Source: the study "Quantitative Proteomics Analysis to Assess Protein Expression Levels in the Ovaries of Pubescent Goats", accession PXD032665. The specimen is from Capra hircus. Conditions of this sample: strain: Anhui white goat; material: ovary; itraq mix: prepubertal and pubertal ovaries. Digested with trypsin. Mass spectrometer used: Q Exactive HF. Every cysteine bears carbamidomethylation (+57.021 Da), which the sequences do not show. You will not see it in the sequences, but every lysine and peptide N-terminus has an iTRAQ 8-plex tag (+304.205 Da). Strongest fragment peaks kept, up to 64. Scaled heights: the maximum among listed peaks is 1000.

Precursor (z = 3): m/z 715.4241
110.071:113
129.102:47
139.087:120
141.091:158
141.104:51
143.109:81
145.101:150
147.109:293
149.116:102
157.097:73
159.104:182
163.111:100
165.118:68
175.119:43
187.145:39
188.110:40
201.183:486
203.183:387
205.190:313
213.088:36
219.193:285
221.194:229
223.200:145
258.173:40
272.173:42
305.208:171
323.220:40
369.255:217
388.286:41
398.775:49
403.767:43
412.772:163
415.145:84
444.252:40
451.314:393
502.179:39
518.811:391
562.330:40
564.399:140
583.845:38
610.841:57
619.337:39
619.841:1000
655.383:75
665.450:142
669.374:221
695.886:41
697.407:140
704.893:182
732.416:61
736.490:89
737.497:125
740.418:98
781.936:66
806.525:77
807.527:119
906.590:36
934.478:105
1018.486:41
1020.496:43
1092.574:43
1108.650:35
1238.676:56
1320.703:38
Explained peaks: 451.314 (y1 +K); 564.399 (y2 +L); 665.450 (y3 +T); 736.490 (y4 +A); 807.527 (y5 +A); 906.590 (y6 +V); 1108.650 (y8 +SD); 737.497 (b1 +K); 369.255 (b1^2+); 412.772 (b2^2+ +S); 518.811 (b4^2+ +PD); 562.330 (b5^2+ +S); 1238.676 (b6 +D); 619.841 (b6^2+); 669.374 (b7^2+ +V); 704.893 (b8^2+ +A); 740.418 (b9^2+ +A); 806.525 (b2-18); 403.767 (b2-18^2+); 610.841 (b6-18^2+); 1320.703 (b7-17); 695.886 (b8-18^2+); 781.936 (b10-18^2+); 213.088 (PD internal); 415.145 (PDSD internal); 305.208 (whole tag)
Proposed sequence: KSPDSDVAATLK - 0.99
Modifications: only the fixed ones | Precursor error: -5.2 ppm | Share of listed intensity explained: 48% | Bond coverage: 10 of 11 | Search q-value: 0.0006 | Order taken from the database: P3-D4